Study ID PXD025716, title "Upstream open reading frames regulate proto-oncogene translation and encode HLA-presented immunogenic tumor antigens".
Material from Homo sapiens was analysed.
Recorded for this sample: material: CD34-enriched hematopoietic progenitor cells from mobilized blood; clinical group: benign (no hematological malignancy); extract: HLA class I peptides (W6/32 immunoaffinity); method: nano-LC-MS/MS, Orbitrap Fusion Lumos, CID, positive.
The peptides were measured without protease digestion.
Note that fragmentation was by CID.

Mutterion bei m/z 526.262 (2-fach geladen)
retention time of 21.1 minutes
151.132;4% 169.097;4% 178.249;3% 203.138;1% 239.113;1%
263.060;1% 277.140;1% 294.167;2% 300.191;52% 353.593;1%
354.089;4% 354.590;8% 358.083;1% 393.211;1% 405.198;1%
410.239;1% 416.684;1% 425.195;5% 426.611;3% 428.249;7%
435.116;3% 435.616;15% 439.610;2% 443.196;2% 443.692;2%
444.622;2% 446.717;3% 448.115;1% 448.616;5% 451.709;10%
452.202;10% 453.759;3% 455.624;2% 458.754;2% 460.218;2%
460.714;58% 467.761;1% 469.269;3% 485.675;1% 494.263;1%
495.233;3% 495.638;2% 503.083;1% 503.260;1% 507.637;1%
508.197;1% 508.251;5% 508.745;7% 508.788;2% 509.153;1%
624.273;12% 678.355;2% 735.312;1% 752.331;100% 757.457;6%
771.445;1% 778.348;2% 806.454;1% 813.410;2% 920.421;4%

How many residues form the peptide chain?
The peptide is 9 residues long.

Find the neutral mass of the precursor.
1050.509 Da [(m/z − 1.00728) × 2].

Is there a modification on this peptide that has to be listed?
Yes, list cyclisation to pyroglutamate on the N-terminus.

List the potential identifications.
[Gln->pyro-Glu]-QQQQQQPAL
ID confidence: 98%

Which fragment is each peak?
mz,ion
203.138,y(2)+
300.191,y(3)+
428.249,y(4)+
624.273,b(5)+
752.331,b(6)+
920.421,b(8)+
410.239,y(4)-H2O+
169.097,int. PA

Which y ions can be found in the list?
y2, y3 and y4.

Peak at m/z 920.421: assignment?
The peak at m/z 920.421 is assigned to b(8)+, which represents the first 8 residues (QQQQQQPA), charge 1+.

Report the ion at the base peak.
m/z 752.331 is b(6)+: the first 6 residues (QQQQQQ), charge 1+.

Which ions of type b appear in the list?
b5, b6 and b8.